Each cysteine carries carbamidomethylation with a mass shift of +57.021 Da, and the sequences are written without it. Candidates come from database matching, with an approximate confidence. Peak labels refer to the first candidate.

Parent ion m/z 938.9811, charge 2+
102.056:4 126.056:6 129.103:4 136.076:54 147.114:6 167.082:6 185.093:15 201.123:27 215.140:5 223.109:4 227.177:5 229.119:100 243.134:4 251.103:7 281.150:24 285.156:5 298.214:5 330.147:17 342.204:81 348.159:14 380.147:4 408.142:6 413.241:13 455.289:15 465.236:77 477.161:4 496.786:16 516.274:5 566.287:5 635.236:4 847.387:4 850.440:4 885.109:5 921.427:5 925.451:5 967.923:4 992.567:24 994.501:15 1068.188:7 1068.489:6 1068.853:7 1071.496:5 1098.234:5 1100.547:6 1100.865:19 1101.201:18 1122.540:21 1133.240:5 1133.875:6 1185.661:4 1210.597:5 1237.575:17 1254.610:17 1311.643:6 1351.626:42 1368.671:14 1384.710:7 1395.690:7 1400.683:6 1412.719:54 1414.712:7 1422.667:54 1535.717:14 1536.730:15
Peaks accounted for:
Imm-E 102.056
Imm-Y 136.076
internal PS-18 167.082
internal PS 185.093
a2 201.123
internal EI-28 215.140
internal SY-28 223.109
internal IL 227.177
b2 229.119
internal EI 243.134
internal SY 251.103
y2 281.150
internal ILA 298.214
internal PSY-18 330.147
b3 342.204
internal PSY 348.159
b4 455.289
y4 465.236
y5 566.287
y9 994.501
y11 1237.575
y12 1351.626
b13-17 1395.690
b13 1412.719
y13 1422.667
Proposed peptide: VEILANDQGNRTTPSYV
Probability: 50%
Alternative assignments: VEIIANDQGNRTTPSYV (50%)
Measured neutral mass: 1875.948 Da

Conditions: The sample derives from Homo sapiens. Conditions of this sample: method: Q Exactive, LC-MS/MS. Ion dissociation was performed by HCD.